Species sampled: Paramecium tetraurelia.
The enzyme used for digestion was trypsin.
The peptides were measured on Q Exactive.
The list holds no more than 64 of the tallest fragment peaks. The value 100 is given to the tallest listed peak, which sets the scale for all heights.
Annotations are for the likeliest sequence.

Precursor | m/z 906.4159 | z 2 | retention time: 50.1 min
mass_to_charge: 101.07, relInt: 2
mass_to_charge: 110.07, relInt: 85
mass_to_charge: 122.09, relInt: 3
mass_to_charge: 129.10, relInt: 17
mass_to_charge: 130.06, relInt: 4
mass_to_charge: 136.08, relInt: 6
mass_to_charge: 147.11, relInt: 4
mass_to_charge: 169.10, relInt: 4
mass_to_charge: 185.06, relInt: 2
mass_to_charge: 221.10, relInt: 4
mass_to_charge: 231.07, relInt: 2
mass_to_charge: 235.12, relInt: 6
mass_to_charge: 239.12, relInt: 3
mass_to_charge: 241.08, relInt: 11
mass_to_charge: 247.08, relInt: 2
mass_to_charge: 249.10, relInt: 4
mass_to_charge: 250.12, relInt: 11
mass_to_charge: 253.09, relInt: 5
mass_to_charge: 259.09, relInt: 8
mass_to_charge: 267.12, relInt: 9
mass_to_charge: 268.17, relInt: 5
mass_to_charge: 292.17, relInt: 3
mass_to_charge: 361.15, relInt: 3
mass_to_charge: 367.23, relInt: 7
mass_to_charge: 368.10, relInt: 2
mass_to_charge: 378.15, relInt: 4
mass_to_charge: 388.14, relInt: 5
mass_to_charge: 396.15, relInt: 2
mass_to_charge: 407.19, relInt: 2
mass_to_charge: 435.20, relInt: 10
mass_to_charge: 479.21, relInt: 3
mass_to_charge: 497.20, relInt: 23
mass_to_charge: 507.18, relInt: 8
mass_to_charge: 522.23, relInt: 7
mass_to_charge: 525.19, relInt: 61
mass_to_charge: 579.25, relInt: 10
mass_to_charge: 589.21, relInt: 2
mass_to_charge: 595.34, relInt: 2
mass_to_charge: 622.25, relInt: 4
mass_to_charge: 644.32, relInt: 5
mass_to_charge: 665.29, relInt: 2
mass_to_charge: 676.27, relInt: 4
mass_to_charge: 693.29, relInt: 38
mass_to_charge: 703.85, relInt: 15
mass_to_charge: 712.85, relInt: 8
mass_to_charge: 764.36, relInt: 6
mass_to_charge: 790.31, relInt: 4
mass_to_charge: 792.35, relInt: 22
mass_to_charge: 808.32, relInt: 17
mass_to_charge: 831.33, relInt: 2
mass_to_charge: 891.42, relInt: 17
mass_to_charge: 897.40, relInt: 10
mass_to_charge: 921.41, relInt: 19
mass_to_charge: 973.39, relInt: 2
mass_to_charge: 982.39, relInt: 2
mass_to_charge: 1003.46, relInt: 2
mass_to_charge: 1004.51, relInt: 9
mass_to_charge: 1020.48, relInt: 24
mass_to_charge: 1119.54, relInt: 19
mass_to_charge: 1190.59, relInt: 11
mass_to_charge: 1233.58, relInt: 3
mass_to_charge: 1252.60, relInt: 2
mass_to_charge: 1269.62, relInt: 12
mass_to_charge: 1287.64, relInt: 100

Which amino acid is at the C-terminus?
Lysine (K)

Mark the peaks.
147.11 y1 +K, 250.12 y2 +C, 435.20 y4 +GQ, 522.23 y5 +S, 579.25 y6 +G, 808.32 y8 +DN, 921.41 y9 +I, 1020.48 y10 +V, 1190.59 y12 +AV, 1287.64 y13 +P, 644.32 y13²⁺, 712.85 y14²⁺ +H, 259.09 b2 +[+42.0106]-SE, 388.14 b3 +E, 525.19 b4 +H, 622.25 b5 +P, 693.29 b6 +A, 792.35 b7 +V, 891.42 b8 +V, 1004.51 b9 +I, 1119.54 b10 +D, 1233.58 b11 +N, 129.10 y1-H2O, 361.15 y3-NH3, 676.27 y7-NH3, 790.31 y8-H2O, 396.15 y8-NH3²⁺, 1003.46 y10-NH3, 1269.62 y13-H2O, 703.85 y14-H2O²⁺, 241.08 b2-H2O, 507.18 b4-H2O, 497.20 a4, 665.29 a6, 764.36 a7, 897.40 parent-H2O²⁺, 169.10 PA internal, 235.12 HP internal, 101.07 imm(Q), 110.07 imm(H)

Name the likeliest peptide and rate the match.
[+42.0106]-SEEHPAVVIDNGSGQCK, confident, 99%

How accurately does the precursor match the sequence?
Expected m/z 906.4151; deviation +0.9 ppm.

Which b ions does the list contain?
b2, b3, b4, b5, b6, b7, b8, b9, b10 and b11.

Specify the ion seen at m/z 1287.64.
m/z 1287.64, ion y13, the last 13 residues (PAVVIDNGSGQCK), charge 1+.

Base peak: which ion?
Peak at m/z 1287.64, assigned y13: the last 13 residues (PAVVIDNGSGQCK), charge 1+.